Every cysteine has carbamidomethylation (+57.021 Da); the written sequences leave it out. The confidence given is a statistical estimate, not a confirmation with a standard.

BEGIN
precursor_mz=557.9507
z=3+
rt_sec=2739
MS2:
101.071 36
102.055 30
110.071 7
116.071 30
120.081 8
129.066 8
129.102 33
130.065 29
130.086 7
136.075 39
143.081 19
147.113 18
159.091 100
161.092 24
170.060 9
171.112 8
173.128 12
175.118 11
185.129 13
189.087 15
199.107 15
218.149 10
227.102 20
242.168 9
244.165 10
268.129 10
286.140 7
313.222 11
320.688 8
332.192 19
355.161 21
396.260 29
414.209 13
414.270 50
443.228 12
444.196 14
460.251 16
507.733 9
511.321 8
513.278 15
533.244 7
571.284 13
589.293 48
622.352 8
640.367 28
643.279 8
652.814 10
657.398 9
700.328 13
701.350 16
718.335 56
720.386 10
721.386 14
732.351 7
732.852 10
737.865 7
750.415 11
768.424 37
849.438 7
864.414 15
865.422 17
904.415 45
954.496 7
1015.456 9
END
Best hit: KALTPEQWEEQNAK
Confidence in the match: high, 99%
Molecular formula: C73H114N20O25 | Matched intensity: 64% | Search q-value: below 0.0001 | Protein match: BolA-like protein (AXG93_146s1190, A0A176W7S2) | Position in protein: 73-86 | Observed mass: 1670.830 Da | Order taken from the database: K1-L3
Fragment matches:
y1	147.113
y2	218.149
y3	332.192
y4	460.251
y5	589.293
y6	718.335
y7	904.415
b3	313.222
b4	414.270
b5	511.321
b6	640.367
b6^2	320.688
b7	768.424
b8	954.496
y1-18	129.102
y1-17	130.086
y4-17	443.228
y5-18	571.284
y6-18	700.328
y7-17^2	444.196
y8-18^2	507.733
b4-18	396.260
b6-18	622.352
b7-18	750.415
internal TP-28	171.112
internal AL	185.129
internal TP	199.107
internal PE	227.102
internal PEQ	355.161
Q immonium	101.071
E immonium	102.055
W immonium	159.091

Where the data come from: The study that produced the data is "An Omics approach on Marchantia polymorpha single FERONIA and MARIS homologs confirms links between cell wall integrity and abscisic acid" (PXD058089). Origin (species): Marchantia polymorpha. Sample conditions: run type: fraction series; material: thallus with rhizoids; pooled conditions: Tak-1, Tak-2, Mpfer-1, Mpmri-1; extract: strong cation exchange fractionation; fraction: SCX fraction 8. Protease: trypsin. Mass spectrometer: Q Exactive Plus. Fragmentation method: HCD.